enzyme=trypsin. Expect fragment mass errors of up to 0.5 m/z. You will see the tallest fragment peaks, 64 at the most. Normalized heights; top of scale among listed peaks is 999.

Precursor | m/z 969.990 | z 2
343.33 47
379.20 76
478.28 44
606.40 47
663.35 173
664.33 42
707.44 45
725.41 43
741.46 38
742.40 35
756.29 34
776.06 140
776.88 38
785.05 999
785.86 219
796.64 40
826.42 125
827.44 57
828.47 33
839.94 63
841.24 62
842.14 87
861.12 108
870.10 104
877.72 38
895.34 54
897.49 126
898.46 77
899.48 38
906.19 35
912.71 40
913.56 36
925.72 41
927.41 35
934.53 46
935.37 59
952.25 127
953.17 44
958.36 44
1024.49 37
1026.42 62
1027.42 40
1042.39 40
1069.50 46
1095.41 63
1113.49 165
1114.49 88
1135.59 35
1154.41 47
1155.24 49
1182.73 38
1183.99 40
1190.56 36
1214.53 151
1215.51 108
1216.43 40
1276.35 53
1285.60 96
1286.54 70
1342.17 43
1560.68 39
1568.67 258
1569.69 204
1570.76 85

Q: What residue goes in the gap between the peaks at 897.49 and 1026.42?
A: Observed difference: 128.93. Matching residue: glutamate (E). Residue mass: 129.04.

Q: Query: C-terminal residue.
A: R (arginine).

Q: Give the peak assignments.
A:
m/z 785.05: y15++
m/z 1568.67: y15
m/z 1569.69: y15 M+1
m/z 663.35: y7
m/z 1113.49: y11 or b11
m/z 1214.53: y12
m/z 776.06: y15-H2O++
m/z 897.49: y9
m/z 826.42: y8 or b8
m/z 1215.51: y12 M+1
m/z 861.12: y17-H2O++
m/z 870.10: y17++
m/z 1285.60: y13
m/z 898.46: y9 M+1
m/z 379.20: y3
m/z 1286.54: y13 M+1
m/z 1026.42: y10
m/z 343.33: a4
m/z 606.40: y6
m/z 707.44: b7-H2O
m/z 478.28: y4
m/z 725.41: b7
m/z 664.33: y7 M+1
m/z 1027.42: y10 M+1
m/z 1042.39: b10
m/z 1560.68: b16
m/z 1024.49: b10-H2O

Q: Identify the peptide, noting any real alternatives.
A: SLGLPWATSEAYGGAVFGR
Assignment confidence: high
Competing matches: none close